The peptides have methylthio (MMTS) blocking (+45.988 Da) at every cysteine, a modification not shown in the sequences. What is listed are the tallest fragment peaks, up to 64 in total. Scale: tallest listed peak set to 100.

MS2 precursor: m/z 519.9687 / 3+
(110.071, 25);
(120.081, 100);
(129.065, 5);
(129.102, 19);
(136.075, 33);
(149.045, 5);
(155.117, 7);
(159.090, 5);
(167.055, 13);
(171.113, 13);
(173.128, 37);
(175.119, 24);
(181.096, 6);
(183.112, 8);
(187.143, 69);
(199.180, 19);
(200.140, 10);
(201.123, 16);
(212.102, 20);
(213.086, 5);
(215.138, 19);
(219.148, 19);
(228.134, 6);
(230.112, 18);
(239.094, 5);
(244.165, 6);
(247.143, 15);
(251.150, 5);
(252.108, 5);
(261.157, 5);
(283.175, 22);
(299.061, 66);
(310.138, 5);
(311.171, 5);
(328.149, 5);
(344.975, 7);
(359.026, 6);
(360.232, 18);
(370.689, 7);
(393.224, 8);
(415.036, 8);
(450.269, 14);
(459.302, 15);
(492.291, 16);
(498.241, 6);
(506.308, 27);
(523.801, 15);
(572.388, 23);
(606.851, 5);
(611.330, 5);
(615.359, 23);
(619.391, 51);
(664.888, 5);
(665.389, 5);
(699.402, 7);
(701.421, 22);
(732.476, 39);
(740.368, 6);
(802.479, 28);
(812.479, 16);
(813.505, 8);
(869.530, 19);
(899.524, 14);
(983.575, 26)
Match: GATVFVNHLLLFAR (prob. 0.99)
Mods: none | Formula: C74H116N20O17 | Calculated monoisotopic mass: 1556.8827 Da | Intensity explained: 39% | Backbone bonds with an ion: 10 of 13 | Protein: DNA polymerase epsilon subunit D (DPB4, Q04603) | Protein positions: 66-79 | Species: Saccharomyces cerevisiae | Order not fixed by the main ion series: G1-A2, F5-V6, F12-A13
Peak assignments:
110.071 → immonium H
120.081 → immonium F
129.065 → b2+
175.119 → y1+
212.102 → b3-H2O+
230.112 → b3+
311.171 → b4-H2O+
393.224 → y3+
492.291 → y8++
498.241 → int(FVNH)
506.308 → y4+
606.851 → y10-NH3++
615.359 → y10++
619.391 → y5+
664.888 → y11++
665.389 → y11++ M+1
732.476 → y6+
869.530 → y7+
983.575 → y8+

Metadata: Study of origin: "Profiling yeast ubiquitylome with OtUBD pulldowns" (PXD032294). Species: Saccharomyces cerevisiae. Sample conditions: material: whole cell lysate, affinity pulldown eluate; medium: YPD; time: mid-exponential phase. The protease used was trypsin. MS/MS acquired on Q Exactive.